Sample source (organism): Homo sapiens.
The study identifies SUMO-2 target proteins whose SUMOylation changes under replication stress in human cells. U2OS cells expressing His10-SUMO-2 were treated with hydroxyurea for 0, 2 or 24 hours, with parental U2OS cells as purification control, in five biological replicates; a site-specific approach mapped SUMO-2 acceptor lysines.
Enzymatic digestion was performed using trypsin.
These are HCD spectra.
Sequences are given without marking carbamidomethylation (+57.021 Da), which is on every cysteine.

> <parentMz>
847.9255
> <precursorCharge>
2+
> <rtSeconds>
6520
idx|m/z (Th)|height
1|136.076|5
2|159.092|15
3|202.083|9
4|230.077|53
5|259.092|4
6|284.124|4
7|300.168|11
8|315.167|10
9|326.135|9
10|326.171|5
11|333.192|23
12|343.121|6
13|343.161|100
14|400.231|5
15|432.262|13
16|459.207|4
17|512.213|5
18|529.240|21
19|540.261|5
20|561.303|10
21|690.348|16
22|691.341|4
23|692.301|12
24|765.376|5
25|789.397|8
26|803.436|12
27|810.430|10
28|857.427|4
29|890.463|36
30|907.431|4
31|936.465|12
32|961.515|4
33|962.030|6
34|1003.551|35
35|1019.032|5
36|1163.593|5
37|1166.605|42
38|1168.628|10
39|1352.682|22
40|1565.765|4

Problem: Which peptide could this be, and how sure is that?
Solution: NDLWYLSLEEVWK, probability 0.99

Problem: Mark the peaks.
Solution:
136.076  Imm-Y
159.092  Imm-W
202.083  a(2)
230.077  b(2)
259.092  int(EE)
300.168  int(LW)
315.167  a(3)
326.135  b(3)-NH3
333.192  y(2)
343.161  b(3)
432.262  y(3)
459.207  int(SLEE)
512.213  b(4)-NH3
529.240  b(4)
561.303  y(4)
690.348  y(5)
692.301  b(5)
803.436  y(6)
890.463  y(7)
1003.551  y(8)
1166.605  y(9)
1352.682  y(10)

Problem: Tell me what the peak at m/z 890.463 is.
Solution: The identity of the m/z 890.463 peak is y(7): the last 7 residues (SLEEVWK), charge 1+.

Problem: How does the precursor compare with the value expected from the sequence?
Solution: m/z calculated: 847.9249. Resulting error: +0.8 ppm.

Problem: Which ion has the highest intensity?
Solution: mz=343.161; ion=b(3); description=the first 3 residues (NDL), charge 1+